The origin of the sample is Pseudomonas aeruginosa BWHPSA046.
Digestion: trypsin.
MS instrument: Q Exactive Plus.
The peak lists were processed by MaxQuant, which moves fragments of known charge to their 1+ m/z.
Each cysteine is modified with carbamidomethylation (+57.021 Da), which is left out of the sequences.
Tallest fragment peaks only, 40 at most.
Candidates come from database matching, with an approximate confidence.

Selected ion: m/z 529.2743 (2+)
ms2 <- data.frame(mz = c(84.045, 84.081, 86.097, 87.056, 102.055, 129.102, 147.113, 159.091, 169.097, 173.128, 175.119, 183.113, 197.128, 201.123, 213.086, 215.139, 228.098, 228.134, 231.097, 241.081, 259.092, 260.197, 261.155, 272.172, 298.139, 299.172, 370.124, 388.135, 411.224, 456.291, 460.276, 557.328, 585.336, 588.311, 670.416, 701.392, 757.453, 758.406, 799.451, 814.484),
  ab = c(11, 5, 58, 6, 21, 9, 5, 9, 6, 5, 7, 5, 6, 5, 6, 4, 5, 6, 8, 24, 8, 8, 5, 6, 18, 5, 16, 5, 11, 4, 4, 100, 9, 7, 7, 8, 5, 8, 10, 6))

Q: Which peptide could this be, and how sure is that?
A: EEEIPAELK
Certainty: 0.99
Other candidates: nothing close

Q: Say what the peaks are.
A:
m/z 557.328: y5
m/z 86.097: imm(L/I)
m/z 241.081: b2-H2O
m/z 102.055: a1
m/z 298.139: int. PAE
m/z 370.124: b3-H2O
m/z 84.045: imm(E-H2O)
m/z 411.224: int. EIPA
m/z 799.451: y7
m/z 129.102: y1-H2O
m/z 231.097: a2
m/z 260.197: y2
m/z 259.092: b2
m/z 670.416: y6
m/z 169.097: int. PA
m/z 84.081: imm(K-NH3)
m/z 388.135: b3
m/z 147.113: y1
m/z 460.276: y4

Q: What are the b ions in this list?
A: b2 and b3.

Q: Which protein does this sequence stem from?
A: Elongation factor G 1 (fusA, Q9HWD2), residues 204 to 212.

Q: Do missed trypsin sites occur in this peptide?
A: None were missed.